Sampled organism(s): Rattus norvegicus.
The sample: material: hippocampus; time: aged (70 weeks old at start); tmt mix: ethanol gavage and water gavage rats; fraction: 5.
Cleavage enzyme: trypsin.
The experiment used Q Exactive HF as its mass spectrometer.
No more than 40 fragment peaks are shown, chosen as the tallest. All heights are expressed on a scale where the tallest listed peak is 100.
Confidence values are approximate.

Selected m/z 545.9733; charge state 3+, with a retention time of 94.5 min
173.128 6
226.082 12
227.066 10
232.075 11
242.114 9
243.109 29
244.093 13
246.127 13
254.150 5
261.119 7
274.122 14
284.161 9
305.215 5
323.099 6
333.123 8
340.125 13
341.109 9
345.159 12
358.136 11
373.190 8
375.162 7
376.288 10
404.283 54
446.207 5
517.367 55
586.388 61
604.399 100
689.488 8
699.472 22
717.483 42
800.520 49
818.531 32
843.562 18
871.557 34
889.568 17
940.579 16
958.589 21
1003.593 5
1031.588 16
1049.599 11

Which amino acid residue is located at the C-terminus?
N, asparagine.

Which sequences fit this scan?
[TMTpro]-VISLTAC[Carbamidomethyl]LVNQN [99%]

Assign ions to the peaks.
232.075,internal-AC[Carbamidomethyl]
243.109,y2-H2O
244.093,y2-NH3
246.127,internal-C[Carbamidomethyl]L-CO
261.119,y2
274.122,internal-C[Carbamidomethyl]L
305.215,tag ion
333.123,internal-TAC[Carbamidomethyl]
345.159,internal-AC[Carbamidomethyl]L
358.136,y3-NH3
373.190,internal-C[Carbamidomethyl]LV
375.162,y3
376.288,a1
404.283,b1
446.207,internal-LTAC[Carbamidomethyl]
517.367,b2
586.388,b3-H2O
604.399,b3
689.488,a4
699.472,b4-H2O
717.483,b4
800.520,b5-H2O
818.531,b5
871.557,b6-H2O
889.568,b6
1031.588,b7-H2O
1049.599,b7

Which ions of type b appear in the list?
b1, b2, b3, b4, b5, b6 and b7.

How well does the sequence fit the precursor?
Against the calculated m/z of 545.9735, the error is -0.3 ppm.